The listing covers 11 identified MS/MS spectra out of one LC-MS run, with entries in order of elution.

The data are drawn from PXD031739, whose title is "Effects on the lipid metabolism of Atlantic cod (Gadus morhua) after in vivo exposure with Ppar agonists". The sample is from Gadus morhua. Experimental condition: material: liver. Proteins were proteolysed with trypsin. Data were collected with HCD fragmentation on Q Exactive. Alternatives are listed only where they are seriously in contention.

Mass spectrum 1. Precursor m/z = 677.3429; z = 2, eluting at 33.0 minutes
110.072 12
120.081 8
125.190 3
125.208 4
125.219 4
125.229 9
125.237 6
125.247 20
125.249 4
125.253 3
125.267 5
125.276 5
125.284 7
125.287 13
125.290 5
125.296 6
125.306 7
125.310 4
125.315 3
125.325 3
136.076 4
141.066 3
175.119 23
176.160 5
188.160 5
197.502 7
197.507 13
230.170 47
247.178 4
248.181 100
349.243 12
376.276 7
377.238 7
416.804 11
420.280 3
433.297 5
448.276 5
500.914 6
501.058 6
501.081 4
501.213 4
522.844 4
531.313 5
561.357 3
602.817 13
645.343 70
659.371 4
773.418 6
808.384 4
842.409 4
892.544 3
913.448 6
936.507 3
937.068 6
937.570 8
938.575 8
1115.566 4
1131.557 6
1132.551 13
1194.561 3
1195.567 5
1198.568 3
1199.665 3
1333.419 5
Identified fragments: 175.119: y(1) +R; 377.238: b(1) +(tmt)-F; 448.276: b(2) +A; 842.409: y(7)-64; 913.448: y(8)-64; 531.313: b(3)-64; 659.371: b(4)-64; 773.418: b(5)-64; 1115.566: b(8)-64; 349.243: a(1); 420.280: a(2); 645.343: p-64^2; 120.081: imm F; 230.170: tag ion
Candidate: (tmt)-FAM(ox)QNLNDR
Confidence: 0.90
Other contenders: none found
Matched intensity: 34% | From protein: Keratin 18a, tandem duplicate 1 (LOC115539991, A0A8C4YVX1) | Precursor neutral mass: 1352.671 Da

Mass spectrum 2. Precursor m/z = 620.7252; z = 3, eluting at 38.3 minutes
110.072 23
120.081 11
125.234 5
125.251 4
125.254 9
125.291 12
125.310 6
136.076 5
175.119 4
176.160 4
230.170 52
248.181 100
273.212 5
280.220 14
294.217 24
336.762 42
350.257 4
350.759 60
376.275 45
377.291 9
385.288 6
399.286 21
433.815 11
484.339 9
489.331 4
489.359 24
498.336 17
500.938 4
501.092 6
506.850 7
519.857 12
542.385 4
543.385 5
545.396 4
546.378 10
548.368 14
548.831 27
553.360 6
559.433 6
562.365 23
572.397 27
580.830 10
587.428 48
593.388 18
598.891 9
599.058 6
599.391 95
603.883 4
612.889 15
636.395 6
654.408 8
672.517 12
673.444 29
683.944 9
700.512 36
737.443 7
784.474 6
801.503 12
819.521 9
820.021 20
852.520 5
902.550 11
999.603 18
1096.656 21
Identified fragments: 376.275: y(1) +K(tmt); 489.359: y(2) +I; 636.395: y(3) +M(ox); 737.443: y(4) +T; 580.830: y(8)^2; 587.428: b(1) +(tmt)-K(tmt); 294.217: b(1)^2; 700.512: b(2) +L; 350.759: b(2)^2; 399.286: b(3)^2 +P; 498.336: b(5)^2 +PT; 562.365: b(6)^2 +Q; 612.889: b(7)^2 +T; 572.397: y(3)-64; 673.444: y(4)-64; 801.503: y(5)-64; 902.550: y(6)-64; 999.603: y(7)-64; 1096.656: y(8)-64; 548.831: y(8)-64^2; 489.331: b(5)-18^2; 553.360: b(6)-18^2; 603.883: b(7)-18^2; 559.433: a(1); 672.517: a(2); 599.391: p-64^3; 230.170: tag ion
Candidate: (tmt)-K(tmt)LPPTQTM(ox)IK(tmt)
Confidence: 0.99
Other contenders: none found
Matched intensity: 60% | Precursor neutral mass: 1859.154 Da

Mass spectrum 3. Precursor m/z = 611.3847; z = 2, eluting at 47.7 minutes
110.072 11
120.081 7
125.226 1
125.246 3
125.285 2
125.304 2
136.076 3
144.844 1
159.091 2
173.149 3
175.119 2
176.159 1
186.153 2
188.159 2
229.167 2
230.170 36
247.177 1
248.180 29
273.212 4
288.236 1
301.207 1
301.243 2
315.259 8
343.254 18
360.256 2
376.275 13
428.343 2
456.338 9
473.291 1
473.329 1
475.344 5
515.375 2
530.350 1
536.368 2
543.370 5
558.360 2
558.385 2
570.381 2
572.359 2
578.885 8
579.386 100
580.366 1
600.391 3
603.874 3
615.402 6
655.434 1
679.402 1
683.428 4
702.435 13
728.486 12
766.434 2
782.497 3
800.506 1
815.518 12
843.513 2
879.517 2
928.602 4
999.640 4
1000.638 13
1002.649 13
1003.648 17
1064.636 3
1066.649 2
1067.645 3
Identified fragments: 376.275: y(1) +K(tmt); 475.344: y(2) +V; 679.402: y(4) +GM(ox); 766.434: y(5) +S; 879.517: y(6) +L; 343.254: b(1) +(tmt)-L; 456.338: b(2) +L; 543.370: b(3) +S; 600.391: b(4) +G; 558.385: y(3)-64; 615.402: y(4)-64; 702.435: y(5)-64; 815.518: y(6)-64; 683.428: b(5)-64; 782.497: b(6)-64; 315.259: a(1); 428.343: a(2); 515.375: a(3); 579.386: p-64^2; 230.170: tag ion
Candidate: (tmt)-LLSGM(ox)VK(tmt)
Confidence: 0.99
Other contenders: none found
Matched intensity: 57% | From protein: Lysine--tRNA ligase (kars1, A0A8C5B6I7) | Precursor neutral mass: 1220.755 Da

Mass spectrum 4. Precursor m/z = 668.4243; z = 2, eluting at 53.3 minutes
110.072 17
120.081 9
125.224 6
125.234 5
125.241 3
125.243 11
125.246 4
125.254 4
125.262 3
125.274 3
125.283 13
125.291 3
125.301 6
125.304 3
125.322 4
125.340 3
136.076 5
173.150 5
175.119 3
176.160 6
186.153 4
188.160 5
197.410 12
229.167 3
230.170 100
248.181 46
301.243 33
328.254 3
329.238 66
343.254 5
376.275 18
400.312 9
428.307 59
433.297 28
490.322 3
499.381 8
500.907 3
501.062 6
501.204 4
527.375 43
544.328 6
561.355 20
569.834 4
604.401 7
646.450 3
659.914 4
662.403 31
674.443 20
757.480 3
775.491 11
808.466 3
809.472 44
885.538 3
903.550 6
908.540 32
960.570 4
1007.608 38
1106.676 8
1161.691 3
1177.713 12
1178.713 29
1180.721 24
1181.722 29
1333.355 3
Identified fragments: 376.275: y(1) +K(tmt); 433.297: y(2) +G; 561.355: y(3) +Q; 662.403: y(4) +T; 809.472: y(5) +F; 908.540: y(6) +V; 1007.608: y(7) +V; 329.238: b(1) +(tmt)-V; 428.307: b(2) +V; 527.375: b(3) +V; 674.443: b(4) +F; 775.491: b(5) +T; 903.550: b(6) +Q; 960.570: b(7) +G; 544.328: y(3)-17; 757.480: b(5)-18; 885.538: b(6)-18; 301.243: a(1); 400.312: a(2); 499.381: a(3); 646.450: a(4); 659.914: p-17^2; 120.081: imm F; 230.170: tag ion
Candidate: (tmt)-VVVFTQGK(tmt)
Confidence: 0.99
Other contenders: none found
Matched intensity: 65% | From protein: adenosine kinase (ADK, A0A8C5FRT5) | Precursor neutral mass: 1334.834 Da

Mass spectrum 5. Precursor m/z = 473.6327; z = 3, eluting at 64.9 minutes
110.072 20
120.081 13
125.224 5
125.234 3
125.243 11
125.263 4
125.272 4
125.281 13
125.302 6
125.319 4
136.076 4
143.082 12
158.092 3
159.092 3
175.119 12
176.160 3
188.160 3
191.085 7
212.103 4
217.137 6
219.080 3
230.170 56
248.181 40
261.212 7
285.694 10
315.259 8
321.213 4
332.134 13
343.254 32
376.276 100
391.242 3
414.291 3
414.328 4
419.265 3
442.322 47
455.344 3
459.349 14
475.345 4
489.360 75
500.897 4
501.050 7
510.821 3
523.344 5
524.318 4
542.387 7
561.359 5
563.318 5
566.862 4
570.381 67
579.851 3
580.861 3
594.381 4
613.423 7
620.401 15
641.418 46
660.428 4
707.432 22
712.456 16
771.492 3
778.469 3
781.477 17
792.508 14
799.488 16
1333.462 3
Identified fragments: 376.276: y(1) +K(tmt); 489.360: y(2) +L; 620.401: y(3) +M; 707.432: y(4) +S; 778.469: y(5) +A; 343.254: b(1) +(tmt)-L; 442.322: b(2) +V; 570.381: b(3) +Q; 641.418: b(4) +A; 712.456: b(5) +A; 799.488: b(6) +S; 781.477: b(6)-18; 315.259: a(1); 414.328: a(2); 542.387: a(3); 613.423: a(4); 771.492: a(6); 143.082: AA internal; 191.085: SM-28 internal; 219.080: SM internal; 230.170: tag ion
Candidate: (tmt)-LVQAASMLK(tmt)
Confidence: 0.99
Other contenders: none found
Matched intensity: 66% | From protein: Vinculin (VCL, A0A8C5CMJ8) | Precursor neutral mass: 1417.876 Da

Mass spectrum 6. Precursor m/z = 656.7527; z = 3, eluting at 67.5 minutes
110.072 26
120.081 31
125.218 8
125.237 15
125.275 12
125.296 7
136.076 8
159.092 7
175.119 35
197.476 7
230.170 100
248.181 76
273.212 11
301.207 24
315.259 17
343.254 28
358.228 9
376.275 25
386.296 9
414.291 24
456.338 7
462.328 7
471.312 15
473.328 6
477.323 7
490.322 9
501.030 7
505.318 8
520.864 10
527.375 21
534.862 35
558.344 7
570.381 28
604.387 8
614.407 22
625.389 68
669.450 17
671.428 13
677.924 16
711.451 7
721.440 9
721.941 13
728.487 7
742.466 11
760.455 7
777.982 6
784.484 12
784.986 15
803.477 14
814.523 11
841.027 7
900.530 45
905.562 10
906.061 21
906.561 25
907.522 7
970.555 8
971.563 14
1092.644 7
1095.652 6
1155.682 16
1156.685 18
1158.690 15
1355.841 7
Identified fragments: 175.119: y(1) +R; 803.477: y(7); 900.530: y(8) +P; 677.924: y(10)^2 +PK(tmt); 721.440: y(11)^2 +S; 777.982: y(12)^2 +L; 301.207: b(1) +(tmt)-A; 414.291: b(2) +I; 527.375: b(3) +L; 614.407: b(4) +S; 534.862: b(6)^2 +PK(tmt); 784.484: b(11)^2; 841.027: b(12)^2 +L; 273.212: a(1); 386.296: a(2); 120.081: imm F; 230.170: tag ion; 721.941: y(11)^2 iso1; 784.986: b(11)^2 iso1
Candidate: (tmt)-AILSPK(tmt)PPGTFLLR
Confidence: 0.99
Other contenders: none found
Matched intensity: 40% | From protein: Signal transducer and activator of transcription (STAT3, A0A8C5D0E4) | Precursor neutral mass: 1967.236 Da

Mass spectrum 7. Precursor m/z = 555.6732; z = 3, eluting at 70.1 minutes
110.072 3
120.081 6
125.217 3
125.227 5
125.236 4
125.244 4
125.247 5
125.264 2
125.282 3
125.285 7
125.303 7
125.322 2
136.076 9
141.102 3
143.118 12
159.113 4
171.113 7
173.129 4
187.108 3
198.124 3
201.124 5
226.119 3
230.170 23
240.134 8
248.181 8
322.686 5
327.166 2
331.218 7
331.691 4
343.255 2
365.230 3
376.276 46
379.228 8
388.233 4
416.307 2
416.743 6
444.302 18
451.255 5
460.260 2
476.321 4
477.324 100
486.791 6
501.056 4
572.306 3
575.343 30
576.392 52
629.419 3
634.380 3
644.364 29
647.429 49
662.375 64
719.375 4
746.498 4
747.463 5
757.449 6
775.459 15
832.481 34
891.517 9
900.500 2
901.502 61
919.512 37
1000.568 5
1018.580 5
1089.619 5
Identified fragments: 376.276: y(1) +K(tmt); 477.324: y(2) +T; 576.392: y(3) +V; 647.429: y(4) +A; 746.498: y(5) +V; 331.218: b(1) +(tmt)-T; 444.302: b(2) +L; 575.343: b(3) +M; 662.375: b(4) +S; 775.459: b(5) +L; 832.481: b(6) +G; 919.512: b(7) +S; 1018.580: b(8) +V; 1089.619: b(9) +A; 629.419: y(4)-18; 644.364: b(4)-18; 757.449: b(5)-18; 901.502: b(7)-18; 1000.568: b(8)-18; 416.307: a(2); 634.380: a(4); 747.463: a(5); 891.517: a(7); 143.118: LG-28 internal; 159.113: SV-28 internal; 171.113: LG internal; 173.129: SL-28 internal; 187.108: SV internal; 201.124: SL internal; 230.170: tag ion
Candidate: (tmt)-TLMSLGSVAVTK(tmt)
Confidence: 0.99
Other contenders: none found
Matched intensity: 81% | From protein: Transgelin (LOC115547387, A0A8C5F9N4) | Precursor neutral mass: 1663.998 Da

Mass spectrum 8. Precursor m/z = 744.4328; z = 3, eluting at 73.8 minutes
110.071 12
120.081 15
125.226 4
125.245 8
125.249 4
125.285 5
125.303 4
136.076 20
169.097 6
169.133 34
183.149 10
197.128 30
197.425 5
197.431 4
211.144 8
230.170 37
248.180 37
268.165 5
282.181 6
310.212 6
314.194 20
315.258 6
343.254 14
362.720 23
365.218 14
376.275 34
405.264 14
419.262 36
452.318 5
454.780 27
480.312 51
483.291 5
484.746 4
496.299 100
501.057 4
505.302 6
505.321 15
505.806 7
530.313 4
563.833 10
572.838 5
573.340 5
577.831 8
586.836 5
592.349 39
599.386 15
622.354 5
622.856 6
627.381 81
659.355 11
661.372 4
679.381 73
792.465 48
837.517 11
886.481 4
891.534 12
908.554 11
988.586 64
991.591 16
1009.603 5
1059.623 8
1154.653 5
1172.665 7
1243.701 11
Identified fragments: 376.275: y(1) +K(tmt); 505.321: y(2) +E; 592.349: y(3) +S; 679.381: y(4) +S; 792.465: y(5) +I; 891.534: y(6) +V; 988.586: y(7) +P; 1059.623: y(8) +A; 530.313: y(8)^2; 343.254: b(1) +(tmt)-I; 480.312: b(2) +H; 627.381: b(3) +F; 314.194: b(3)^2; 362.720: b(4)^2 +P; 837.517: b(5) +L; 419.262: b(5)^2; 908.554: b(6) +A; 454.780: b(6)^2; 1009.603: b(7) +T; 505.302: b(7)^2; 1172.665: b(8) +Y; 586.836: b(8)^2; 1243.701: b(9) +A; 622.354: b(9)^2; 661.372: y(4)-18; 991.591: b(7)-18; 496.299: b(7)-18^2; 1154.653: b(8)-18; 577.831: b(8)-18^2; 315.258: a(1); 452.318: a(2); 599.386: a(3); 169.097: AP internal; 169.133: PV-28 internal; 183.149: PL-28 internal; 197.128: PV internal; 211.144: PL internal; 268.165: APV internal; 282.181: PLA internal; 310.212: PVI internal; 110.071: imm H; 120.081: imm F; 136.076: imm Y; 230.170: tag ion; 505.806: b(7)^2 iso1; 622.856: b(9)^2 iso1
Candidate: (tmt)-IHFPLATYAPVISSEK(tmt)
Confidence: 0.99
Other contenders: none found
Matched intensity: 87% | Precursor neutral mass: 2230.277 Da

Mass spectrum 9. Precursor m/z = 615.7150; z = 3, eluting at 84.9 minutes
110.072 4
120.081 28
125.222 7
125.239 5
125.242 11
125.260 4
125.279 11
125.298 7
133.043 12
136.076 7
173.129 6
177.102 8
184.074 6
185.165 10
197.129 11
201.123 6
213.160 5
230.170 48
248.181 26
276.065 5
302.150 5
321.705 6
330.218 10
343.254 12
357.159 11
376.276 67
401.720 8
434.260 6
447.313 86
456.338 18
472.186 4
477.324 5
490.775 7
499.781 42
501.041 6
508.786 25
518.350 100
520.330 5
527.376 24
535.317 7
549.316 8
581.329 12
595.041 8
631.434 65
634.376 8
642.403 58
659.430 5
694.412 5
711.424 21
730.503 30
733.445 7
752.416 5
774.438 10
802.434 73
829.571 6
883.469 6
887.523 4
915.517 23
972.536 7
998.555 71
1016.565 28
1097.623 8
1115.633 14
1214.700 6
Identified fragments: 376.276: y(1) +K(tmt); 447.313: y(2) +A; 518.350: y(3) +A; 631.434: y(4) +I; 730.503: y(5) +V; 829.571: y(6) +V; 343.254: b(1) +(tmt)-L; 456.338: b(2) +L; 527.376: b(3) +A; 642.403: b(4) +D; 802.434: b(5) +C(cam); 915.517: b(6) +L; 1016.565: b(7) +T; 1115.633: b(8) +V; 1214.700: b(9) +V; 998.555: b(7)-18; 1097.623: b(8)-18; 774.438: a(5); 887.523: a(6); 173.129: TV-28 internal; 185.165: VI-28 internal; 201.123: TV internal; 213.160: VI internal; 276.065: DC(cam) internal; 133.043: imm C(cam); 230.170: tag ion
Candidate: (tmt)-LLADC(cam)LTVVIAAK(tmt)
Confidence: 0.99
Other contenders: none found
Matched intensity: 68% | Precursor neutral mass: 1844.123 Da

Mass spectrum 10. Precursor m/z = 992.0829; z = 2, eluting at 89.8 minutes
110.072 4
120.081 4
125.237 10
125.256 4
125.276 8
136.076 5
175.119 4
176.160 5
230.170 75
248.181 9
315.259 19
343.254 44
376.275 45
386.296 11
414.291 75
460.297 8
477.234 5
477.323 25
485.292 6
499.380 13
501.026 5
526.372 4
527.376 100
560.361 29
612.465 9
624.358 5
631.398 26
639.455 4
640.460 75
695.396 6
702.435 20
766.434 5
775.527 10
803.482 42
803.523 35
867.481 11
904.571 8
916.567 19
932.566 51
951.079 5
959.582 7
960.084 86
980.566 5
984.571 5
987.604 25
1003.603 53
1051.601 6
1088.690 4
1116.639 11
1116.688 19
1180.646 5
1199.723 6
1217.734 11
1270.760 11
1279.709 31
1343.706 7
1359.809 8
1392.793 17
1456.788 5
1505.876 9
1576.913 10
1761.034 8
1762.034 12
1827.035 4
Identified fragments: 376.275: y(1) +K(tmt); 477.323: y(2) +T; 624.358: y(3) +M(ox); 695.396: y(4) +A; 766.434: y(5) +A; 867.481: y(6) +T; 980.566: y(7) +I; 1051.601: y(8) +A; 1180.646: y(9) +E; 1343.706: y(10) +Y; 1456.788: y(11) +L; 343.254: b(1) +(tmt)-L; 414.291: b(2) +A; 527.376: b(3) +L; 640.460: b(4) +L; 803.523: b(5) +Y; 932.566: b(6) +E; 1003.603: b(7) +A; 1116.688: b(8) +I; 1217.734: b(9) +T; 1359.809: b(11) +AA; 460.297: y(2)-17; 560.361: y(3)-64; 631.398: y(4)-64; 702.435: y(5)-64; 803.482: y(6)-64; 916.567: y(7)-64; 987.604: y(8)-64; 1279.709: y(10)-64; 1392.793: y(11)-64; 1505.876: y(12)-64; 1576.913: y(13)-64; 1199.723: b(9)-18; 1270.760: b(10)-18; 315.259: a(1); 386.296: a(2); 499.380: a(3); 612.465: a(4); 775.527: a(5); 904.571: a(6); 1088.690: a(8); 960.084: p-64^2; 477.234: LYEA internal; 136.076: imm Y; 230.170: tag ion
Candidate: (tmt)-LALLYEAITAAM(ox)TK(tmt)
Confidence: 0.99
Other contenders: none found
Matched intensity: 90% | From protein: Apolipoprotein A-I (A0A8C4Z1V4) | Precursor neutral mass: 1982.151 Da

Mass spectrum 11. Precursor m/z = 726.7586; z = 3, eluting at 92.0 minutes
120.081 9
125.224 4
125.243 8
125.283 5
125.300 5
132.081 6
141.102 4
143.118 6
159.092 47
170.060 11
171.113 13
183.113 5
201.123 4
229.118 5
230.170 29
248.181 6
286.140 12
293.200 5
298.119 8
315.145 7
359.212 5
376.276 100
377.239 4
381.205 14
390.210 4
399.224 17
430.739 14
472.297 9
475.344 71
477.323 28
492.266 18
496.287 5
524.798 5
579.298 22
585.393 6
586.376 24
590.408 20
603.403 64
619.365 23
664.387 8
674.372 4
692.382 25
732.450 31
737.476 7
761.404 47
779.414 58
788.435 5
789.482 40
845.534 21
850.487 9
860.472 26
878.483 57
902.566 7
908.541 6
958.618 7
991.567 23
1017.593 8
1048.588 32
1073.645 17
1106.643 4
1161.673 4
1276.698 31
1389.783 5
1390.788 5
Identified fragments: 376.276: y(1) +K(tmt); 475.344: y(2) +V; 603.403: y(3) +Q; 789.482: y(4) +W; 902.566: y(5) +L; 1017.593: y(6) +D; 377.239: b(1) +(tmt)-F; 492.266: b(2) +D; 579.298: b(3) +S; 692.382: b(4) +I; 779.414: b(5) +S; 878.483: b(6) +V; 991.567: b(7) +L; 1048.588: b(8) +G; 1161.673: b(9) +L; 1276.698: b(10) +D; 1389.783: b(11) +L; 585.393: y(3)-18; 586.376: y(3)-17; 674.372: b(4)-18; 761.404: b(5)-18; 860.472: b(6)-18; 664.387: a(4); 850.487: a(6); 143.118: LG-28 internal; 171.113: LG internal; 183.113: SI-18 internal; 201.123: SI internal; 229.118: LD internal; 286.140: GLD internal; 315.145: WQ internal; 399.224: LGLD internal; 120.081: imm F; 159.092: imm W; 230.170: tag ion; 1390.788: b(11) iso1
Candidate: (tmt)-FDSISVLGLDLWQVK(tmt)
Confidence: 0.99
Other contenders: none found
Matched intensity: 75% | From protein: Calreticulin (A0A8C5F686) | Precursor neutral mass: 2177.254 Da